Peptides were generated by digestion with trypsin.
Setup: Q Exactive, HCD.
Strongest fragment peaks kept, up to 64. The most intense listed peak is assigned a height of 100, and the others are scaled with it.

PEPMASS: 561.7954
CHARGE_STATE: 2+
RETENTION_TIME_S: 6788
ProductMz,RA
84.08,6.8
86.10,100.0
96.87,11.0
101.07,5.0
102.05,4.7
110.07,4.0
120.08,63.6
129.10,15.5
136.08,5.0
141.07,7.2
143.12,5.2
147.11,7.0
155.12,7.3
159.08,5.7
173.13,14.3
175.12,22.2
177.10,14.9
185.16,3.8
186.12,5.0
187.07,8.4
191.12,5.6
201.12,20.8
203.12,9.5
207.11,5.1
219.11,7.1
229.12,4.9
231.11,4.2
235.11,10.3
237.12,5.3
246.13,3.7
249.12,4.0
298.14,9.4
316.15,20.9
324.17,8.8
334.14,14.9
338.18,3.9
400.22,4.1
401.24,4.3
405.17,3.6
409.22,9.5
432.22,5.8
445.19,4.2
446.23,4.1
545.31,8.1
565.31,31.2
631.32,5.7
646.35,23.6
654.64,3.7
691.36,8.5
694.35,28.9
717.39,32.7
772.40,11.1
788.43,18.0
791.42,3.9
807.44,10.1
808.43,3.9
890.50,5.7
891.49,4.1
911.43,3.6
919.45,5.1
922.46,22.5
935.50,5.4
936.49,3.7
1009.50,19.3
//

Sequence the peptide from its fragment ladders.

The 2+ precursor ion, m/z 561.7954, has neutral mass 1121.576 Da.

The y ladder begins at 19.018 (water plus a proton) and is read from the C-terminus:
y1 175.12: +156.10 = R
y2 338.18: +163.06 = Y
y3 409.22: +71.04 = A
y 565.31: +156.09 = possibly R, or G + V
y 694.35: +129.04 = E
y 807.44: +113.09 = L/I
y 922.46: +115.02 = D
y 1009.50: +87.04 = S
Remainder from the last y ion to MH+: 113.08 = L/I

b ions, from the N-terminus, starting at a proton (1.007):
b2 201.12: +200.11 = possibly L/I + S, or T + V
b3 316.15: +115.03 = D

These steps get as far as LSDLE(156.09 Da)AYR, leaving the gaps open. Each L may be isoleucine.

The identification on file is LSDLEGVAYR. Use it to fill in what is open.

Gap 156.09 -> GV (156.090)
Its calculated mass is 1121.572 Da, and the precursor gives 1121.576.

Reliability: confident
Annotation:
175.12: y1
338.18: y2
409.22: y3
565.31: y5
694.35: y6
807.44: y7
922.46: y8
1009.50: y9
201.12: b2
316.15: b3
298.14: b3-H2O
173.13: a2
159.08: EG-CO internal
187.07: EG internal
207.11: AY-CO internal
229.12: DL internal
235.11: AY internal
86.10: L/I immonium
102.05: E immonium
136.08: Y immonium